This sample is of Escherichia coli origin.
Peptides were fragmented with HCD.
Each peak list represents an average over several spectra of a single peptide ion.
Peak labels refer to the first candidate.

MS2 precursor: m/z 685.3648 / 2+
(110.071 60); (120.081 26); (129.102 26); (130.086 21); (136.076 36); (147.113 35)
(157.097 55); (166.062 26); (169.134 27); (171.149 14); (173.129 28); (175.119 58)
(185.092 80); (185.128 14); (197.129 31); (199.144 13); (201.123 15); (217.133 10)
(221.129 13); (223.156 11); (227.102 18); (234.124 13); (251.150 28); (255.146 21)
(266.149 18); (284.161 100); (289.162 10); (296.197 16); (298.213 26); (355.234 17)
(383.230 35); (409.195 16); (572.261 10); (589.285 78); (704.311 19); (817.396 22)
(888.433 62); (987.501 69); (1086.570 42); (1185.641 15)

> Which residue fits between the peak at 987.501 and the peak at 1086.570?
Between the peaks lies a gap of 99.069, matching valine (V), for which the residue mass is 99.068.

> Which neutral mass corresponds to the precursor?
Applying (m/z − 1.00728) × 2 yields 1368.715 Da.

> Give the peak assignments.
175.119 = y(1) +R, 289.162 = y(2) +N, 589.285 = y(4) +YH, 704.311 = y(5) +D, 817.396 = y(6) +L, 888.433 = y(7) +A, 987.501 = y(8) +V, 1086.570 = y(9) +V, 1185.641 = y(10) +V, 185.092 = b(2) +SP, 284.161 = b(3) +V, 383.230 = b(4) +V, 572.261 = y(4)-NH3, 266.149 = b(3)-H2O, 157.097 = a(2), 355.234 = a(4), 169.134 = internal-PV-CO, 171.149 = internal-VV-CO, 185.128 = internal-AL, 197.129 = internal-PV, 199.144 = internal-VV, 296.197 = internal-PVV, 298.213 = internal-VVV, 110.071 = imm. H, 136.076 = imm. Y

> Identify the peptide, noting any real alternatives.
#1 SPVVVALDYHNR (confidence 0.99)

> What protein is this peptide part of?
Orotidine 5'-phosphate decarboxylase (pyrF, P08244), residues 15 to 26.

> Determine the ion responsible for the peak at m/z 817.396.
Ion: y(6). m/z: 817.396. Corresponds to the last 6 residues (LDYHNR), charge 1+.

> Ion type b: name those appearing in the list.
b2, b3 and b4.

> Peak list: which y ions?
y1, y2, y4, y5, y6, y7, y8, y9 and y10.